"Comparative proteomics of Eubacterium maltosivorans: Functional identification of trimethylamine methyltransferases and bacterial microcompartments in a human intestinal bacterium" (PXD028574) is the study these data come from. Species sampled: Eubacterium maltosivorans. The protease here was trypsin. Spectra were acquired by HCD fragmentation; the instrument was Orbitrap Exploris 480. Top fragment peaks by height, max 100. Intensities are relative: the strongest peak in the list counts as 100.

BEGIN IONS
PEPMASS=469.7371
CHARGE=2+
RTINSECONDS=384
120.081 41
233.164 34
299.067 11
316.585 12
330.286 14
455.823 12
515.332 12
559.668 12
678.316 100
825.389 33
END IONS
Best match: IFSNNTSR - 90%
Modified residues: none
Chemical formula: C39H63N13O14
Monoisotopic mass: 937.4617 Da
Precursor mass error: -2.2 ppm
Matched intensity: 74%
Cleavages seen: 2 of 7
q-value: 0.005
Observed mass: 937.460 Da
Order not fixed by the main ion series: S3-R8
Ion assignments: y6 = 678.316 | y7 = 825.389 | a2 = 233.164 | F immonium = 120.081